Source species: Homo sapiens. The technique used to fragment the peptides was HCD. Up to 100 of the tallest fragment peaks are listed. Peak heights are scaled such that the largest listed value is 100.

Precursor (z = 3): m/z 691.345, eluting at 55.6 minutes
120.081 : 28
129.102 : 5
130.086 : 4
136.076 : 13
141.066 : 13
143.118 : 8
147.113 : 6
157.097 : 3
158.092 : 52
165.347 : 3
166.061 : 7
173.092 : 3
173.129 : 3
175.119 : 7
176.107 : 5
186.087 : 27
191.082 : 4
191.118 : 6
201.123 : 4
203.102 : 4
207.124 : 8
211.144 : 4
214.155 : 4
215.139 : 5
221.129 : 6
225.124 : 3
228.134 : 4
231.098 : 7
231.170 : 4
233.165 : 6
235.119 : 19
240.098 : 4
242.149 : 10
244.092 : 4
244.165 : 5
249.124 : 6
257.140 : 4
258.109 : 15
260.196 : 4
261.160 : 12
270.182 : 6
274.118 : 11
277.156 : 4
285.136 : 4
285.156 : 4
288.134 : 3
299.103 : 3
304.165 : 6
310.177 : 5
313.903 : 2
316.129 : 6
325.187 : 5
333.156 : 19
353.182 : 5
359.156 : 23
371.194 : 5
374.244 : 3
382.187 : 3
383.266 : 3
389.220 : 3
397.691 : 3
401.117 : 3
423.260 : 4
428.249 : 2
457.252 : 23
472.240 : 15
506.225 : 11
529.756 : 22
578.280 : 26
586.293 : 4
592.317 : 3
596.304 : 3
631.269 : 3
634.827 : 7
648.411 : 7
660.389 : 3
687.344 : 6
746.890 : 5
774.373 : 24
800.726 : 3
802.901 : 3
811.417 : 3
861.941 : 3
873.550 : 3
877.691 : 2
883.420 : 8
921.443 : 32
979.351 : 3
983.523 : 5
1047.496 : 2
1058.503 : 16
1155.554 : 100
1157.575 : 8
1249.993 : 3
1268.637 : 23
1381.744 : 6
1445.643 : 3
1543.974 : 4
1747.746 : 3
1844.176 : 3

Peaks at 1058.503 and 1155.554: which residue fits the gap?
Subtraction gives 97.051, which matches the residue mass of proline (P) (97.053).

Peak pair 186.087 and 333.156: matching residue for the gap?
The separation is 147.069, consistent with phenylalanine (F) at residue mass 147.068.

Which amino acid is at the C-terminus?
R, arginine.

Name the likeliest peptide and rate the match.
NAFTEQILPHFSTEGPQR - 0.99

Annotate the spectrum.
immonium F (120.081); a2 (158.092); y1 (175.119); b2 (186.087); int TE-CO (203.102); int PH-CO (207.124); int LP (211.144); int QI-CO (214.155); int FT-CO (221.129); int TE (231.098); int PH (235.119); int EQ-H2O (240.098); int QI (242.149); int FT (249.124); int EQ (258.109); y5-NH3²⁺ (285.136); b3-NH3 (316.129); b3 (333.156); int EQI-H2O (353.182); int TEQ (359.156); int EQI (371.194); int PHF (382.187); y4 (457.252); int TEQI (472.240); int FTEQ (506.225); y9²⁺ (529.756); y10²⁺ (578.280); y5 (586.293); y11²⁺ (634.827); y6 (687.344); y7 (774.373); y8 (921.443); y9 (1058.503); y10 (1155.554); y11 (1268.637)

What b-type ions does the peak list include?
b2 and b3.

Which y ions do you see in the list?
y1, y4, y5, y6, y7, y8, y9, y10 and y11.

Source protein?
Quinone oxidoreductase PIG3 (TP53I3, Q53FA7), residues 279 to 296.